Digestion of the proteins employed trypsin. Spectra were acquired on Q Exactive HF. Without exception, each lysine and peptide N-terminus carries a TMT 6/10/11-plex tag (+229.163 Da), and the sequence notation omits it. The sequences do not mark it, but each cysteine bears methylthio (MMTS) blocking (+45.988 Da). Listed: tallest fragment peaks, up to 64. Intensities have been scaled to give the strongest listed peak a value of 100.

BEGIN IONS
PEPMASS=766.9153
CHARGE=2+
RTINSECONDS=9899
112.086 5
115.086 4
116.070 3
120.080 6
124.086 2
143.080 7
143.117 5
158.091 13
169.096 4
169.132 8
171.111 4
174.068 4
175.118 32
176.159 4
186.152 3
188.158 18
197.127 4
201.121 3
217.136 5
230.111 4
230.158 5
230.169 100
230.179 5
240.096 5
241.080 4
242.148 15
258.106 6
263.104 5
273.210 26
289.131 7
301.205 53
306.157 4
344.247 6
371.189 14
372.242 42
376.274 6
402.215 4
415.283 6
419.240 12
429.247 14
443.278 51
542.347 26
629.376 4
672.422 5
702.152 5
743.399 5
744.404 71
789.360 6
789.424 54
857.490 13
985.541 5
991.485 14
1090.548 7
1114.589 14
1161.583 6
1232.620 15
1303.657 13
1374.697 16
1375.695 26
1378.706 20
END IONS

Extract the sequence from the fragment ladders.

Precursor record: m/z 766.9153 | charge 2+ | neutral mass 1531.816 Da.

y series read C-terminus first; origin at water plus a proton (19.018):
y1 175.118: +156.100 = R
y2 306.157: +131.039 = M
y3 419.240: +113.083 = L/I
y? 789.424: +370.184 = residues not identified by this step
y? 991.485: +202.061 = perhaps A + M, or D + S (order unknown)
y? 1090.548: +99.063 = V
y? 1161.583: +71.035 = A
y? 1232.620: +71.037 = A
Gap between the last y ion and the whole peptide (MH+): 300.20 = A with the terminal +229.16

b series, read from the N-terminus, beginning at a proton (1.007):
b1 301.205: +300.198 = A with the terminal +229.16
b2 372.242: +71.037 = A
b3 443.278: +71.036 = A
b4 542.347: +99.069 = V
b5 629.376: +87.029 = S
b6 744.404: +115.028 = D
b7 857.490: +113.086 = L/I
b8 985.541: +128.051 = Q
b9 1114.589: +129.048 = E
Between the last b ion and the whole peptide (MH+ - H2O): 400.22 = residues not identified by this step

Spectrum assigned to AAAVSDIQELMR (calc. 1531.823 Da). The mass differences alone cannot distinguish L from I.

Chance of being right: 99%
Marked peaks:
m/z 112.086: Imm-R-NH3
m/z 115.086: int AA-CO
m/z 143.080: int AA
m/z 143.117: int AV-CO
m/z 158.091: y1-NH3
m/z 171.111: int AV
m/z 175.118: y1
m/z 230.111: int QE-CO
m/z 230.169: whole tag
m/z 240.096: int QE-H2O
m/z 242.148: int IQ
m/z 258.106: int QE
m/z 273.210: a1
m/z 289.131: y2-NH3
m/z 301.205: b1
m/z 306.157: y2
m/z 344.247: a2
m/z 371.189: int IQE
m/z 372.242: b2
m/z 402.215: y3-NH3
m/z 415.283: a3
m/z 419.240: y3
m/z 443.278: b3
m/z 542.347: b4
m/z 629.376: b5
m/z 744.404: b6
m/z 789.424: y6
m/z 857.490: b7
m/z 985.541: b8
m/z 991.485: y8
m/z 1090.548: y9
m/z 1114.589: b9
m/z 1161.583: y10
m/z 1232.620: y11